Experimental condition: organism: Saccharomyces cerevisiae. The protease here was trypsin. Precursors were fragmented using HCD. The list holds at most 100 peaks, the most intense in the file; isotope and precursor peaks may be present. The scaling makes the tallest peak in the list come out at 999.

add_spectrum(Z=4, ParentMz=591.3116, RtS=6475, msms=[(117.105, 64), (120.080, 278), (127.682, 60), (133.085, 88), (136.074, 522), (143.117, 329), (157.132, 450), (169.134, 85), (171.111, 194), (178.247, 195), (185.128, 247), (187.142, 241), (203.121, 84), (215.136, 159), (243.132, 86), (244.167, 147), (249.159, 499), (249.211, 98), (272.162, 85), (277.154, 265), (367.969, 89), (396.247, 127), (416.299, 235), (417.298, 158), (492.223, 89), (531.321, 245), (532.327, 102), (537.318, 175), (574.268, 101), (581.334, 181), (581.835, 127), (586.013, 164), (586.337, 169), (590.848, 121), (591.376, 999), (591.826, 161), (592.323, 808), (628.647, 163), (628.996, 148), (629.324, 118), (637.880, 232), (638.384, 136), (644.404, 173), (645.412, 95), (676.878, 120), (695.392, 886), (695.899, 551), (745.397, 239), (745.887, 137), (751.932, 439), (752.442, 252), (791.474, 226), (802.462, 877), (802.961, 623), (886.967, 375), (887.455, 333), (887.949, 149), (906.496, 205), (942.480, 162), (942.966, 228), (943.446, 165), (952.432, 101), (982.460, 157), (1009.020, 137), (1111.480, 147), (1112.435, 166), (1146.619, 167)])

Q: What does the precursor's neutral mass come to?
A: Evaluating 4 × (m/z − 1.00728) gives 2361.217 Da.

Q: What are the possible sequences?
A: ALYLEPWHADIFDFIDIRK
ID confidence: very high

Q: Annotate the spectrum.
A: 416.299 (y3) | 531.321 (y4) | 644.404 (y5) | 791.474 (y6) | 396.247 (y6++) | 906.496 (y7) | 676.878 (y11++) | 745.397 (y12++) | 886.967 (y14++) | 185.128 (b2) | 942.480 (y15-H2O++) | 942.966 (y15-NH3++) | 157.132 (a2) | 120.080 (immonium F) | 136.074 (immonium Y) | 532.327 (y4 isotope) | 645.412 (y5 isotope)